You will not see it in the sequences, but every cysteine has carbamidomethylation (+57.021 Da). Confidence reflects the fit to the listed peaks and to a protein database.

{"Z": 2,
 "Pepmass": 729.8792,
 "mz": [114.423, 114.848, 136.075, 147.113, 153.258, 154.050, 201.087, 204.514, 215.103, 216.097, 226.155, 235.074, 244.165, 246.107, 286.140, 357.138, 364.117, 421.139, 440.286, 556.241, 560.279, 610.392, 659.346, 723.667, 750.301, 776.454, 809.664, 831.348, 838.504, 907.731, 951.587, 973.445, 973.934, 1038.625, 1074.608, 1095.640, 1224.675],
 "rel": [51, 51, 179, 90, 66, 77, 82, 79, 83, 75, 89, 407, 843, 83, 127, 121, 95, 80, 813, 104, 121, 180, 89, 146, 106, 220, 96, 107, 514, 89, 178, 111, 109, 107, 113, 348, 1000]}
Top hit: SM(+15.99)EGSIEVGIPVPK (0.99)
Modifications: oxidation on M2
Chemical formula: C63H107N15O22S
Calculated monoisotopic mass: 1457.7436 Da
Error: +0.2 ppm
Bonds covered: 10 of 13
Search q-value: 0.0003
Observed mass: 1457.744 Da
Specificity: one end was not made by the enzyme
Annotated peaks: y12 at 1224.675, y2 at 244.165, y4 at 440.286, y8 at 838.504, b2 at 235.074, y11 at 1095.640, y6 at 610.392, y9 at 951.587, internal-EVG at 286.140, b4-CH4SO at 357.138, y10 at 1038.625, b8-H2O at 831.348, b7 at 750.301, b3 at 364.117, y1 at 147.113, y2-H2O at 226.155, b4 at 421.139

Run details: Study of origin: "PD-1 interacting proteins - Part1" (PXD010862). The analysed material came from Mus musculus. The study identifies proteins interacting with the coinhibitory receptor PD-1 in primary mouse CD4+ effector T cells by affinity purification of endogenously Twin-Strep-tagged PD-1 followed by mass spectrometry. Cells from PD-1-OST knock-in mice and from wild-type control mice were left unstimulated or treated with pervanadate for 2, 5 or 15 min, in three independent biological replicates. Experimental condition: material: CD4+ effector T cells; extract: Strep-Tactin affinity purification of PD-1 complexes. Proteolysis: trypsin. Instrument of acquisition: Orbitrap Fusion Lumos. Note that fragments of known charge are reported as if singly charged.